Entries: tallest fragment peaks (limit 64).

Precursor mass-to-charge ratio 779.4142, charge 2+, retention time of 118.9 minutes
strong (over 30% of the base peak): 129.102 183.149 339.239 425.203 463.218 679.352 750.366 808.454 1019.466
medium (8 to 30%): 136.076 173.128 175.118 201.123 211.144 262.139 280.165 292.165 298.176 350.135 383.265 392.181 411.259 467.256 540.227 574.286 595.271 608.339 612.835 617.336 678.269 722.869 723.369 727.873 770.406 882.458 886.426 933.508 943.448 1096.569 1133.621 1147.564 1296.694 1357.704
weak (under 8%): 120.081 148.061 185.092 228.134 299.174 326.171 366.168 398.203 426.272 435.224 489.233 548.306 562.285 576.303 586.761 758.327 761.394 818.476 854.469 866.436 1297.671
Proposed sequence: LSPIKPGDPIDYKD (99%)
Modified residues: none
Chemical formula: C71H112N16O23
Monoisotopic mass: 1556.8086 Da
Observed mass: 1556.814 Da
Stretches of unproven order: P6-D8, P9-I10, K13-D14
Labelled peaks: 1019.47 y9, 679.35 y12^2, 750.37 y6, 339.24 int PIK, 425.20 y3, 183.15 int PI-28, 808.45 b8, 211.14 int PI, 262.14 y2, 136.08 immonium Y, 1133.62 b11, 292.17 int YK, 608.34 int PIKPGD, 280.17 b3-18, 1147.56 y10, 770.41 p-18^2, 201.12 b2, 723.37 y13^2+i, 383.27 a4, 411.26 b4, 722.87 y13^2, 298.18 b3, 173.13 a2, 595.27 int PGDPID, 392.18 int IDY, 540.23 y4, 574.29 y10^2, 1357.70 y12, 1296.69 b12, 489.23 int PIDY, 398.20 int KPGD, 185.09 int SP, 426.27 int SPIK, 326.17 int DPI

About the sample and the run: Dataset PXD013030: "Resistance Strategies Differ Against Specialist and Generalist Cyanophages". Sample details: organism: Synechococcus; treatment: cyanophage infection. Cleaved with trypsin. Instrument: Q Exactive; fragmentation: HCD.